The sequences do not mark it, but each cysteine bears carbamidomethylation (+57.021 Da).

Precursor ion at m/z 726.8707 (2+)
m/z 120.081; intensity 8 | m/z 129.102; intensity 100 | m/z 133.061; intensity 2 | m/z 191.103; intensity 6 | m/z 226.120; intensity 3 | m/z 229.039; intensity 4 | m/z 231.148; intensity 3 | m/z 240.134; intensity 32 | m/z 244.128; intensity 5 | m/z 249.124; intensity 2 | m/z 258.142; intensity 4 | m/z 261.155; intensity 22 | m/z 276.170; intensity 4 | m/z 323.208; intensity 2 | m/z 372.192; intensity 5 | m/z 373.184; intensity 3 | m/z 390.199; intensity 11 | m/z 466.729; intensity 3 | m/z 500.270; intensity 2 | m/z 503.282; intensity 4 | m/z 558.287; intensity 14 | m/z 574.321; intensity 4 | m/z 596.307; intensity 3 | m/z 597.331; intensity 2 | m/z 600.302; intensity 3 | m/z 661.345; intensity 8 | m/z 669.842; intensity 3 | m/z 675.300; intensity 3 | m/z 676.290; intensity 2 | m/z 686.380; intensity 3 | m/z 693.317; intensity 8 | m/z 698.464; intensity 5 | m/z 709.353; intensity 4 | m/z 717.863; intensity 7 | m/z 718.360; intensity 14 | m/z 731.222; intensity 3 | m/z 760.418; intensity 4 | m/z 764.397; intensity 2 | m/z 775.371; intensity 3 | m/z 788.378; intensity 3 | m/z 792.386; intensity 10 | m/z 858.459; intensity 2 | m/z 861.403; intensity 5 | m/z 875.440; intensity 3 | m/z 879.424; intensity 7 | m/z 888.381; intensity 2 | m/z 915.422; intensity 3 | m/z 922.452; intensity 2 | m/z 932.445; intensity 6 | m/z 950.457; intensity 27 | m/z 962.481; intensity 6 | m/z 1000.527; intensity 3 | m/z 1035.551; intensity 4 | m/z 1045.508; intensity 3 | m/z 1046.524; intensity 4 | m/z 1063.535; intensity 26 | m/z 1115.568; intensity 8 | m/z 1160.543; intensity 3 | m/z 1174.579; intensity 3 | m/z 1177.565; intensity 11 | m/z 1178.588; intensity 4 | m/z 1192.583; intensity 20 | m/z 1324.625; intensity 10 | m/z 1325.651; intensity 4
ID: KFNTSDVSAIEKN (prob. 99%)
PTMs: none | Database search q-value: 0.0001 | Protein: Hexokinase-1 (HK1, P19367) | Protein's organism: Homo sapiens | Order not shown by the fragments: N3-T4
Fragment annotation: 240.134: int. EK-H2O | 950.457: b9 | 1063.535: b10 | 261.155: y2 | 1192.583: b11 | 718.360: parent-NH3++ | 1177.565: y11 | 390.199: y3 | 1324.625: y12 | 792.386: b7 | 120.081: imm(F) | 693.317: b6 | 661.345: y6 | 879.424: b8 | 717.863: parent-H2O++ | 932.445: b9-H2O | 962.481: y9 | 244.128: y2-NH3 | 372.192: y3-H2O | 861.403: b8-H2O | 276.170: b2 | 760.418: y7 | 503.282: y4 | 1046.524: b10-NH3 | 258.142: int. EK | 1035.551: a10 | 574.321: y5 | 675.300: b6-H2O | 1160.543: y11-NH3 | 466.729: b9-H2O++ | 1045.508: y10-H2O | 775.371: b7-NH3 | 1174.579: b11-H2O | 875.440: y8 | 373.184: b3-NH3 | 764.397: a7 | 133.061: y1 | 676.290: b6-NH3

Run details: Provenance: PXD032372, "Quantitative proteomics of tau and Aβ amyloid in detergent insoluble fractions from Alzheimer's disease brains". The sample was prepared from Homo sapiens. The sample: material: frontal cortex; clinical group: Alzheimer's disease. The proteins were cleaved with Lys-N. The instrument was Orbitrap Eclipse, and the fragmentation method was HCD.